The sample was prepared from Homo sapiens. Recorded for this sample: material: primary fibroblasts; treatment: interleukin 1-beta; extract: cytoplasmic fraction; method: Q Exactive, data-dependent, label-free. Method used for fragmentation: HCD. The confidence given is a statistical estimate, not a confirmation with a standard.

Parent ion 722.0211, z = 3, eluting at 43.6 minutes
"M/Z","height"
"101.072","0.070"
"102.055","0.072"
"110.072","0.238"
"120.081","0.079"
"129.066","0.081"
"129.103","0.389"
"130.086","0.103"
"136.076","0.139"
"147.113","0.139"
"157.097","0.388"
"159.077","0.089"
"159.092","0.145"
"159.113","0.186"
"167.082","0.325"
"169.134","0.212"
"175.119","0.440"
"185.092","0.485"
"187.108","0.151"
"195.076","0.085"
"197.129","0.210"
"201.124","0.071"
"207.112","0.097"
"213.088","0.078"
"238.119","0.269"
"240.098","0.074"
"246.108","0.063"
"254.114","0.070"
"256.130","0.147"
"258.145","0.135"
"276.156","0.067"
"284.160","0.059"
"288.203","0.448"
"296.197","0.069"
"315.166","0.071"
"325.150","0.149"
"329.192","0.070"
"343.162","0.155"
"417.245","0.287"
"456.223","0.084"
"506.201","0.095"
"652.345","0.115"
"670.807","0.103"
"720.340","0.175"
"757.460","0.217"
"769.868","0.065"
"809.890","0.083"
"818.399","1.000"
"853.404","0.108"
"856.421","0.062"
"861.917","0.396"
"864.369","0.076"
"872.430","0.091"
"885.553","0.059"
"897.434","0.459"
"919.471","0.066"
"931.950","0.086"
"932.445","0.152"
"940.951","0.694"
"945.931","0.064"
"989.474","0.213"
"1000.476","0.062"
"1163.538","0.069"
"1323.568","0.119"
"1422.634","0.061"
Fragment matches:
175.119: y1
288.203: y2
417.245: y3
670.807: y10++
720.340: y11++
769.868: y12++
818.399: y13++
861.917: y14++
897.434: y15++
940.951: y16++
989.474: y17++
187.108: b2
284.160: b3
872.430: y7-NH3
1000.476: y8-NH3
1163.538: y9-NH3
1323.568: y10-NH3
1422.634: y11-NH3
809.890: y13-NH3++
853.404: y14-NH3++
931.950: y16-H2O++
932.445: y16-NH3++
159.113: a2
157.097: int(SP-CO)
159.077: int(SA)
167.082: int(SP-H2O)
169.134: int(PV-CO)
185.092: int(SP)
197.129: int(PV)
238.119: int(PSA-H2O)
246.108: int(SAS)
256.130: int(PSA)
296.197: int(PVV)
343.162: int(SPSA)
101.072: immonium Q
102.055: immonium E
136.076: immonium Y
Candidate sequences:
  VSPSASPVVC(+57.02)YQSNRDELR 99%
Calculated mass: 2163.0379 Da
Explained intensity: 73%
Bond coverage: 11 of 18
Taxon: Homo sapiens
Precursor neutral mass: 2163.041 Da